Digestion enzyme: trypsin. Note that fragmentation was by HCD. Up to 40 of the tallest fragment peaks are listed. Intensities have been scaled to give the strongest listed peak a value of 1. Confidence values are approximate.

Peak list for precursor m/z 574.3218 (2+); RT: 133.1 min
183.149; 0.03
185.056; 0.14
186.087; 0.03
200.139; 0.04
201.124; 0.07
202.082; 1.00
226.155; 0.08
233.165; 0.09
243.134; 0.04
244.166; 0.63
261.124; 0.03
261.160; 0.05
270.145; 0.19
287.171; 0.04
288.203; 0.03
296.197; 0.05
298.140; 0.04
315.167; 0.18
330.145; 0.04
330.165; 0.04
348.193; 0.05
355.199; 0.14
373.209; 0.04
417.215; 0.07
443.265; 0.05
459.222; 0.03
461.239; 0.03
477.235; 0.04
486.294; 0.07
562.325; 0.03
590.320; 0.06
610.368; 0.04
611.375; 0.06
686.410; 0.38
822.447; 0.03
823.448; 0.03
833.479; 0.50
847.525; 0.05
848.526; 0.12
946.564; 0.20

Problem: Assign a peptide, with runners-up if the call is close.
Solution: {"SNIFLSLEPK": 0.99}

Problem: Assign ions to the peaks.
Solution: {"b2-NH3": 185.056, "int. LS": 201.124, "b2": 202.082, "y2-H2O": 226.155, "int. IF-CO": 233.165, "int. LE": 243.134, "y2": 244.166, "int. IF": 261.160, "b3-NH3": 298.140, "b3": 315.167, "int. SLE": 330.165, "int. FLS": 348.193, "y3-H2O": 355.199, "y3": 373.209, "y4": 486.294, "y6": 686.410, "y7": 833.479, "y8": 946.564}

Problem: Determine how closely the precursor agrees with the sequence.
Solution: +0.5 ppm, based on a calculated m/z of 574.3215.

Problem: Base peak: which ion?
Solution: Ion b2 is the peak at m/z 202.082: the first 2 residues (SN), charge 1+.

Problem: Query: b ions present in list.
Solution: b2 and b3.

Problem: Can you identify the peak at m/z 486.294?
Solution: m/z: 486.294 | Ion: y4 | Description: the last 4 residues (LEPK), charge 1+